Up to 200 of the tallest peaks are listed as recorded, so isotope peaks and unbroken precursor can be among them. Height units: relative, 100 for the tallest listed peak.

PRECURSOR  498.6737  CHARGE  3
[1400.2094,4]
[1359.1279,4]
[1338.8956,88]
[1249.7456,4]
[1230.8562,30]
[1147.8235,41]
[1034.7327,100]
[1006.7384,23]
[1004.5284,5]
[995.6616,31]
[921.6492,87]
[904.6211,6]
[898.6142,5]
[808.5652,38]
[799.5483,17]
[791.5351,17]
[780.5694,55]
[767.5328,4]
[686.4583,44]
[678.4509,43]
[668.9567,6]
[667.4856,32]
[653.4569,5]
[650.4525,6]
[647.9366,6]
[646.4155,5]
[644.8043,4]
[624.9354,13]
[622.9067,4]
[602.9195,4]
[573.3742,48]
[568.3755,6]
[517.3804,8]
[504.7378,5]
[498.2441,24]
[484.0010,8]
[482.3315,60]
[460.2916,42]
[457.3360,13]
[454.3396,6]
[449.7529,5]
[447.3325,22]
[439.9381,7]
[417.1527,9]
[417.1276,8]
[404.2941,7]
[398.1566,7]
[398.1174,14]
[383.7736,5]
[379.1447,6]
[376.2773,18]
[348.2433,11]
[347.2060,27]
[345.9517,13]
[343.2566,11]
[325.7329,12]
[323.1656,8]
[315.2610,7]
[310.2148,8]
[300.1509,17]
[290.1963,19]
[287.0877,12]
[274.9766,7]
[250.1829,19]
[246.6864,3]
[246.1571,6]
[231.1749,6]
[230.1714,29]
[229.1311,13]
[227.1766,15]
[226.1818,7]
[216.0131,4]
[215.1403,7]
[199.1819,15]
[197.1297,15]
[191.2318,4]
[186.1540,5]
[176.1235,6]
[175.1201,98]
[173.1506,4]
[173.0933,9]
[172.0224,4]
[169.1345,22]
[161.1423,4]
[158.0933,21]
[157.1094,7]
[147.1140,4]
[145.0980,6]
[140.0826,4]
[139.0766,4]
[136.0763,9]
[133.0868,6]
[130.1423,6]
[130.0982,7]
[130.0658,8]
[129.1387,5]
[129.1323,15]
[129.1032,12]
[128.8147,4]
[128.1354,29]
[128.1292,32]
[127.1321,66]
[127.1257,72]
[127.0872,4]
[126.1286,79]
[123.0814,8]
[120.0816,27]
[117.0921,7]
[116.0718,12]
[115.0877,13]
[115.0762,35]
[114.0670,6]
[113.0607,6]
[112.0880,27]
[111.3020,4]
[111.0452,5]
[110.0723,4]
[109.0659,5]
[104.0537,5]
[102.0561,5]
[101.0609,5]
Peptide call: (+229.16)-LRPVILLLTAR
How sure: 99%
Calculated monoisotopic mass: 1493.0020 Da
Intensity explained: 68%
Order not fixed by the main ion series: none
Fragment ions: 175.1201 y1 | 246.1571 y2 | 347.2060 y3 | 460.2916 y4 | 573.3742 y5 | 686.4583 y6 | 799.5483 y7 | 898.6142 y8 | 995.6616 y9 | 343.2566 b1 | 250.1829 b2²⁺ | 348.2433 b4²⁺ | 808.5652 b5 | 921.6492 b6 | 1034.7327 b7 | 1147.8235 b8 | 624.9354 b9²⁺ | 157.1094 y1-H2O | 158.0933 y1-NH3 | 229.1311 y2-NH3 | 482.3315 b2-NH3 | 290.1963 b3-NH3²⁺ | 678.4509 b4-NH3 | 791.5351 b5-NH3 | 904.6211 b6-NH3 | 1230.8562 b9-H2O | 315.2610 a1 | 780.5694 a5 | 1006.7384 a7 | 145.0980 internal-TA-CO | 169.1345 internal-PV-CO | 173.0933 internal-TA | 197.1297 internal-PV | 199.1819 internal-IL-CO | 215.1403 internal-LT | 227.1766 internal-IL | 310.2148 internal-PVI | 112.0880 Imm-R-NH3 | 230.1714 whole tag | 126.1286 reporter | 127.1257 reporter | 127.1321 reporter | 128.1292 reporter | 128.1354 reporter | 129.1323 reporter | 129.1387 reporter | 130.1423 reporter | 176.1235 y1 isotope | 231.1749 whole tag isotope

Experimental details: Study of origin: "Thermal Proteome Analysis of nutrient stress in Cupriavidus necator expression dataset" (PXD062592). The sample derives from Cupriavidus necator H16. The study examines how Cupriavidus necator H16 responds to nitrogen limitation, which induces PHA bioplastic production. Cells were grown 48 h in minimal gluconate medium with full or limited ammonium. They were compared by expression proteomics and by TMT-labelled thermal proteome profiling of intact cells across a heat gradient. Sample conditions: strain: H16; material: cells. Proteins were proteolysed with trypsin. Instrument = Q Exactive. Where isotope peaks gave a fragment's charge, it was converted to its singly charged m/z.